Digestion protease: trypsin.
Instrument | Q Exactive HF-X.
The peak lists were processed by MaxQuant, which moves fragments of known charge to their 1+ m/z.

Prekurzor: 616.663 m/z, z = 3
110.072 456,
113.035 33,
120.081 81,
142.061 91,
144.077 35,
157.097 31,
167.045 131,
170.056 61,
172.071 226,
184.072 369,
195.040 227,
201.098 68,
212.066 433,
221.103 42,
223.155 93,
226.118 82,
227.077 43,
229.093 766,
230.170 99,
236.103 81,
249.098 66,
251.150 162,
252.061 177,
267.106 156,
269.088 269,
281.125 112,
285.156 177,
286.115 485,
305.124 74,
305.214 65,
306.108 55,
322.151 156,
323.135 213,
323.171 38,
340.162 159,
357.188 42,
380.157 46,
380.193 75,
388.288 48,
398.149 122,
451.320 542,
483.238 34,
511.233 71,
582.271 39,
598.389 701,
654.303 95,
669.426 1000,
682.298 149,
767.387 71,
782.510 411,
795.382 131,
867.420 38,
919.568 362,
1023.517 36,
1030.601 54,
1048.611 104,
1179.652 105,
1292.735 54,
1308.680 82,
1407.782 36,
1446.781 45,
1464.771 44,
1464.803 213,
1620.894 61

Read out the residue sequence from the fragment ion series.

The precursor appears at m/z 616.663 with charge 3+; its neutral mass is 1846.967 Da.

y ions read from the C-terminal end; the starting point is water plus a proton (19.018):
y1 451.320: +432.302 = K(+304.21)
y2 598.389: +147.069 = F
y3 669.426: +71.037 = A
y4 782.510: +113.084 = L/I
y5 919.568: +137.058 = H
y6 1048.611: +129.043 = E
y7 1179.652: +131.041 = M
y8 1292.735: +113.083 = L/I
Interval from the last y ion to the full peptide (MH+): 555.24 = unidentified residues

The b-ion series, read from the N-terminus, with a start of 1.007 (one proton):
b2 229.093: +228.086 = tentatively M + P, or N + N, order unknown
b3 286.115: +57.022 = G

Across the two ladders, b 286.115 to the complement of y 1292.735: 270.13 = tentatively N + R, order unknown

The steps fix [228.086]G[270.13]LMEHLAFK[+304.2071], where a mass stands for residues that they leave open. Mass does not tell L from I, so L stands for either.

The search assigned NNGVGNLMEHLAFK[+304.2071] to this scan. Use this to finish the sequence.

228.086 = NN (calculated 228.086)
270.13 = VGN (calculated 270.133)
Its calculated mass is 1846.968 Da, and the precursor gives 1846.967.

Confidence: high, 99%
Fragment ions:
669.43  y3+
229.09  b2+
598.39  y2+
451.32  y1+
286.12  b3+
110.07  Imm-H
212.07  b2-NH3+
782.51  y4+
919.57  y5+
269.09  b3-NH3+
172.07  int. NG
285.16  int. GNL
251.15  int. HL
267.11  int. EH
398.15  int. MEH
1179.65  y7+
1048.61  y6+
223.16  int. HL-CO
120.08  Imm-F
380.19  int. EHL
511.23  int. LMEH
201.10  a2+
249.10  int. EH-H2O
305.21  cleaved tag
1030.60  y6-H2O+
1292.74  y8+
1446.78  y10-NH3+
144.08  int. NG-CO
157.10  int. GV